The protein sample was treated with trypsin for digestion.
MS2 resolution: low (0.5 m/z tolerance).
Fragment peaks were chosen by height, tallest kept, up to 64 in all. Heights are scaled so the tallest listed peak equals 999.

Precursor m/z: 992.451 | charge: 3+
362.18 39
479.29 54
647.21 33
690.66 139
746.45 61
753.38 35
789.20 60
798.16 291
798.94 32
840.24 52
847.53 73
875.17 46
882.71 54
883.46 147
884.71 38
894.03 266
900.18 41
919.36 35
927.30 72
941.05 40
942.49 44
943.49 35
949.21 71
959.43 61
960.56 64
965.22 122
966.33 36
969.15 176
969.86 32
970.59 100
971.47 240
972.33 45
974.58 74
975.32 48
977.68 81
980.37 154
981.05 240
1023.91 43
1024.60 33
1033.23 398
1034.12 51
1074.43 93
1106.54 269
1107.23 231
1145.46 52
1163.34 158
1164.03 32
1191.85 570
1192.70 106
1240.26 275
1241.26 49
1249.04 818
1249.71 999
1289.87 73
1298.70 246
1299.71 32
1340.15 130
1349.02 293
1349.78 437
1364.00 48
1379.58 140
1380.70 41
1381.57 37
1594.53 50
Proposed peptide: M[Oxidation]MTVNGLFGAGDAVGGTPHAFSSGSFTEGR at M+1 (90%)
Modified residues: oxidation on M1
Molecular formula: C127H192N36O43S2
Monoisotopic mass: 2973.3385 Da
Share of listed intensity explained: 42%
Backbone bonds with an ion: 14 of 29
Order not shown by the fragments: M1-M2, T3-V4, G9-A10, G11-V14, G15-T17, P18-H19, G24-R30
Peak annotations: b3-H2O = 362.18; b4 = 479.29; y13++ or b14++ = 690.66; b7-NH3 = 746.45; y7 = 753.38; y16++ = 798.16; y8 = 840.24; y9 = 927.30; y20++ = 969.15; y22++ = 1033.23; y10 = 1074.43; y23++ = 1106.54; y11 = 1145.46; y24++ = 1163.34; y25++ = 1191.85; y26++ = 1249.04; y28++ = 1349.02; y13 = 1379.58; y16 = 1594.53